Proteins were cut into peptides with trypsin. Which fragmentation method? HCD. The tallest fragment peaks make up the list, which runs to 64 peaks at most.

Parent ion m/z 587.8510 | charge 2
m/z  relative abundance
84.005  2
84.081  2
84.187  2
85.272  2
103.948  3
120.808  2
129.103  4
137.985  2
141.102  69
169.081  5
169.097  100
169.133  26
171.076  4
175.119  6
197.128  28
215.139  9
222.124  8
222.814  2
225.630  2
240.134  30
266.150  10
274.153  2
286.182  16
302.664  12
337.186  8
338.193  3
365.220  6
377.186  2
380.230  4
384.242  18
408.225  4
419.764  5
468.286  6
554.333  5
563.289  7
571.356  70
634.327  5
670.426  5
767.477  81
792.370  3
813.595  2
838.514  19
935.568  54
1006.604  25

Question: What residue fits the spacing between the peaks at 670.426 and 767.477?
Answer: The gap is 97.051, which matches proline (P), residue mass 97.053.

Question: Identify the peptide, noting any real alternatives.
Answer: APAPAPVPVTVR
ID confidence: very high, 99%

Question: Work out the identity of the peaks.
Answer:
169.10 → b2
767.48 → y7
571.36 → y5
141.10 → a2
935.57 → y9
240.13 → b3
197.13 → int(PV)
169.13 → int(PV-CO)
1006.60 → y10
838.51 → y8
384.24 → y7^2
266.15 → int(PAP)
222.12 → b3-H2O
337.19 → b4
175.12 → y1
468.29 → y9^2
365.22 → int(PAPV)
670.43 → y6
554.33 → y5-NH3
419.76 → y8^2
408.23 → b5
380.23 → a5

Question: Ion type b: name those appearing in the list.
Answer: b2, b3, b4 and b5.

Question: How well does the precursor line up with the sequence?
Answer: We calculate m/z 587.8508, so the error is +0.4 ppm.

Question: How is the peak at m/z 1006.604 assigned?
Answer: m/z 1006.604 is due to y10, that is, the last 10 residues (APAPVPVTVR), charge 1+.